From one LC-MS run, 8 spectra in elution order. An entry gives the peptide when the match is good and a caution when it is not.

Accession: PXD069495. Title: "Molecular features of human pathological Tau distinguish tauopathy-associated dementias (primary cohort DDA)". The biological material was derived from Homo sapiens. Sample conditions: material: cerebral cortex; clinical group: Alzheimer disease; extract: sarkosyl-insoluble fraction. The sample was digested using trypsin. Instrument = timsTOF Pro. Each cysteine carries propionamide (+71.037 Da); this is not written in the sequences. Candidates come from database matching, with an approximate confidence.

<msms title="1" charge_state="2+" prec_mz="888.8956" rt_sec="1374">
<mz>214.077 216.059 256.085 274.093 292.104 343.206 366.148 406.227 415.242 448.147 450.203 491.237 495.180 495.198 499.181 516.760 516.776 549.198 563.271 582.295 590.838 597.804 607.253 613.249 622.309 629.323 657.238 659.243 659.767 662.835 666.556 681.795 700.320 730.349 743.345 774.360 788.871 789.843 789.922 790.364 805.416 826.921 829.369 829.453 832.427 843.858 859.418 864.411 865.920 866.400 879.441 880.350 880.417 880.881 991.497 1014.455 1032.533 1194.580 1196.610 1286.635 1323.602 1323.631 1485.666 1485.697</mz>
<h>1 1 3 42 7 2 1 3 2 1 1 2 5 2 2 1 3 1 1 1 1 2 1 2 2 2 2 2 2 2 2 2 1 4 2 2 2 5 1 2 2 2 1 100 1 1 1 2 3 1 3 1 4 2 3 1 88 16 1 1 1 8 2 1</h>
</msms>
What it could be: not identified

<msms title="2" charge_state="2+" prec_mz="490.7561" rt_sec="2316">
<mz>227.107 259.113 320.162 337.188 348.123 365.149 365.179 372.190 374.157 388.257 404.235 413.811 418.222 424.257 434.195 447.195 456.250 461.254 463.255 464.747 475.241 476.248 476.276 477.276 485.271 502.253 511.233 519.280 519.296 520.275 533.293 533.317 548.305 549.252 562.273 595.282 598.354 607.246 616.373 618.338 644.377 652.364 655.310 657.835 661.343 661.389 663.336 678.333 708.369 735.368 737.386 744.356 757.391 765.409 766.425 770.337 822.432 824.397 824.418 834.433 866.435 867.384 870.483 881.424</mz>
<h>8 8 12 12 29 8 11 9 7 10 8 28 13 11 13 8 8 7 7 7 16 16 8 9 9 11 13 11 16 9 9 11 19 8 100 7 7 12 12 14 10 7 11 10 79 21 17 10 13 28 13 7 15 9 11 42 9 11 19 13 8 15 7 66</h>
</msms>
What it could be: {"VGYVSGWGR": "95%"}
Annotation:
  562.273 y5
  661.343 y6
  881.424 y8
  475.241 y4
  418.222 y3
  320.162 b3
  824.397 y7

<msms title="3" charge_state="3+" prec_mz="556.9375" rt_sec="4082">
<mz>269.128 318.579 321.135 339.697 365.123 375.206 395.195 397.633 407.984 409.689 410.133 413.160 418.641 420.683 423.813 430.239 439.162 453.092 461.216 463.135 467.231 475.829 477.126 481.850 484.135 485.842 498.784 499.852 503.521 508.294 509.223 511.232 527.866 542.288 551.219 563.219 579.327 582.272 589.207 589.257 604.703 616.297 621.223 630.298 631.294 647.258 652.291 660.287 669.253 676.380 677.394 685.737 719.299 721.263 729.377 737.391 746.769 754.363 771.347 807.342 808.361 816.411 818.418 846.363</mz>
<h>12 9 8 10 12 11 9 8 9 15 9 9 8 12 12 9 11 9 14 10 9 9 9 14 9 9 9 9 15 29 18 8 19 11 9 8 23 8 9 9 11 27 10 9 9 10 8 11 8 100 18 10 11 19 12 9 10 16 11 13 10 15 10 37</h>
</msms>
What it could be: {"SEDKEAWFPASFVR": "90%"}
Annotation:
  676.380 y6
  846.363 b7
  508.294 y4
  579.327 y5
  660.287 b6
  589.257 b5

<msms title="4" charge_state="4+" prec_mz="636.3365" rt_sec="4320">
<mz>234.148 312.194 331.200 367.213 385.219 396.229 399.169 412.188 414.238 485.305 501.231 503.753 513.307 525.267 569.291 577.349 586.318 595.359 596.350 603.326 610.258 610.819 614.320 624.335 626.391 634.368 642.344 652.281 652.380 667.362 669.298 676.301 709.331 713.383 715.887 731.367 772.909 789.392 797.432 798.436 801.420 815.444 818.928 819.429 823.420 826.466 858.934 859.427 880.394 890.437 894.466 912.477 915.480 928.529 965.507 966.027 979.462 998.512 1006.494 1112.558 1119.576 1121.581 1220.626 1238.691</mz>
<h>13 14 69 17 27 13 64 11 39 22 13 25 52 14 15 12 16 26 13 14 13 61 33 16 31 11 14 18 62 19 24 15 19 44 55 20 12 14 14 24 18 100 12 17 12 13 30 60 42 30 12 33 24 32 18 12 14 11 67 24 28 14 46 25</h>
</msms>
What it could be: {"YINGLDPEPLPLMDLCRRSIR": "60%"}
Annotation:
  1006.494 b17²⁺
  610.819 y9²⁺
  715.887 y11²⁺
  1220.626 y9
  1112.558 b10
  667.362 y10²⁺
Probably co-isolated: VGNPWDPNVLYGPLHTK (3+), giving y3 385.219, y6 652.380, b6 669.298, y7 815.444, b8 880.394, b9 979.462, y11 1238.691

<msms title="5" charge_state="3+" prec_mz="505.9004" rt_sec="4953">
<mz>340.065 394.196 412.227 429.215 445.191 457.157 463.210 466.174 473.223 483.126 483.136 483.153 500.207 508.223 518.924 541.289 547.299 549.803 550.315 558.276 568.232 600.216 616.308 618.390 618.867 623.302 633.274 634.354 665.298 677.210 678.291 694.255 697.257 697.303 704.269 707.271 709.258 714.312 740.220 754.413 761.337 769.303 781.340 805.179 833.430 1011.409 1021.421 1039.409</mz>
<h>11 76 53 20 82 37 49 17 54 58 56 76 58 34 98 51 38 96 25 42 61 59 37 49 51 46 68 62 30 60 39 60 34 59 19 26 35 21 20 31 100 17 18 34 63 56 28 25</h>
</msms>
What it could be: no peptide assigned

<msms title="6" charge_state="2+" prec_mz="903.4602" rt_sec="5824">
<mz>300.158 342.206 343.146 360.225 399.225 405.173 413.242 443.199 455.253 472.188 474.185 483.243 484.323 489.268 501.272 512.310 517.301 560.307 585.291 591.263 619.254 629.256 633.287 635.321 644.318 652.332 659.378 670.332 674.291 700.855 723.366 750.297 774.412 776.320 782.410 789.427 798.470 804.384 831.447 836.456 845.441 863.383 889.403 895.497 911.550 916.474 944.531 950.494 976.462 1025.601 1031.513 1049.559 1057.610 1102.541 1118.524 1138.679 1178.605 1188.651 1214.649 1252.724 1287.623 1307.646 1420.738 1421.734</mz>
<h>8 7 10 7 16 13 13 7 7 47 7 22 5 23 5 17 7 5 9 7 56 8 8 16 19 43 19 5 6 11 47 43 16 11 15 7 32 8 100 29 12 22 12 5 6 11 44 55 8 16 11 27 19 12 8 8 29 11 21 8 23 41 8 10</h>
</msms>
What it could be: unassigned
Some peaks fit a peptide that may have been co-isolated: VAEVLFDAADANAIEEVNLAYENVK (3+), giving b3 300.158, y3 360.225, b4 399.225, y4 489.268, b5 512.310, y5 652.332, b6 659.378, y6 723.366, y7 836.456, b8 845.441, b9 916.474, y8 950.494, y9 1049.559, b11 1102.541, y10 1178.605, b13 1287.623, y11 1307.646, y12 1420.738

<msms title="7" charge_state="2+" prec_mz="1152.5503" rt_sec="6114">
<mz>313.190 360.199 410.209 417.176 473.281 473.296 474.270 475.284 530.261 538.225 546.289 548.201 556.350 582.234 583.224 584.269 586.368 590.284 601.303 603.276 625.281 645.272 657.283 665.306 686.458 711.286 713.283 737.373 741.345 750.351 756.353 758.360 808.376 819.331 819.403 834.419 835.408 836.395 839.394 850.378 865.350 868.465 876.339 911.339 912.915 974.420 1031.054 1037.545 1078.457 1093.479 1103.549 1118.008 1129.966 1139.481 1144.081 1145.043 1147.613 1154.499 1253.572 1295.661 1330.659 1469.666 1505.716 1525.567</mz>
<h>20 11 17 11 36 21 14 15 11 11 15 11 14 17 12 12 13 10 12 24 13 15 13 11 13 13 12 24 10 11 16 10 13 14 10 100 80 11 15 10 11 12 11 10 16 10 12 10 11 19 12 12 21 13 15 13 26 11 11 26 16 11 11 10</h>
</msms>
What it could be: unknown

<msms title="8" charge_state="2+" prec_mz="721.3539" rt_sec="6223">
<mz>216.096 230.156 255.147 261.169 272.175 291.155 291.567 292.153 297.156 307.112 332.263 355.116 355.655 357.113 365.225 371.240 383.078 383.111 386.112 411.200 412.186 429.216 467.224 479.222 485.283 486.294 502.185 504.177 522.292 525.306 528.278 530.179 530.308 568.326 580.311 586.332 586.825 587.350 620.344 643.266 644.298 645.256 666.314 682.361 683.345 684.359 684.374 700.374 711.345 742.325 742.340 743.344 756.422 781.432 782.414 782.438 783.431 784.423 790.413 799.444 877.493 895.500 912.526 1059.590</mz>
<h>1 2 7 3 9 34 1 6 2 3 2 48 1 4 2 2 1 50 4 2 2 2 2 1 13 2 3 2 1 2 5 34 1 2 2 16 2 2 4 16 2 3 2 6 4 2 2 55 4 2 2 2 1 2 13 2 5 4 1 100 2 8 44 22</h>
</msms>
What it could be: no confident match